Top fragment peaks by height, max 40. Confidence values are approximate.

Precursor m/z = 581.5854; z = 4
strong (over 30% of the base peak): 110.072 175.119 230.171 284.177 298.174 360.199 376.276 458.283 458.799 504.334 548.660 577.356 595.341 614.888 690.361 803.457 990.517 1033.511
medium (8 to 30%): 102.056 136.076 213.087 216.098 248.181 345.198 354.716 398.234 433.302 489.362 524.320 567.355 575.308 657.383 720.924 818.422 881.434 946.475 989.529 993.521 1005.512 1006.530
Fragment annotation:
376.276 → y1 +K(tmt)
504.334 → y2 +Q
657.383 → b4
614.888 → b7^2 +TLK(tmt)
720.924 → b9^2 +PD
102.056 → Imm-E
136.076 → Imm-Y
230.171 → intact tag
What it could be:
1. (tmt)-QGLETLK(tmt)PDYSEQK(tmt) | fairly confident, 90%
Elemental formula: C95[13C]12H174N21[15N]3O32
Calculated monoisotopic mass: 2322.3040 Da
Precursor mass error: +3.7 ppm
Explained intensity: 26%
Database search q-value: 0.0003
Species: Rattus norvegicus
Order not shown by the fragments: Q1-E4, T5-K7, P8-D9, Y10-E12
Further peaks fit a co-eluting peptide: (tmt)-DLHLSQQC(cam)ELLR (3+, m/z 580.98): y1 175.119, b2 458.283, b3 595.341, y5 690.361, y6 818.422, y7 946.475, y8 1033.511

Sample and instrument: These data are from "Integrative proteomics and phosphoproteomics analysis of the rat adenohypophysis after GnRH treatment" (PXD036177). The biological material was derived from Rattus norvegicus. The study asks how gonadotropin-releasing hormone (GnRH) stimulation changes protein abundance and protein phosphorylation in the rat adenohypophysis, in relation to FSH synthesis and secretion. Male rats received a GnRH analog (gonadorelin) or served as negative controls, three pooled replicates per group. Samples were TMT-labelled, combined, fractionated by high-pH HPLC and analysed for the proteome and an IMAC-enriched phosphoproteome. Peptides were produced with trypsin as the protease. Instrument = Q Exactive HF; fragmentation = HCD.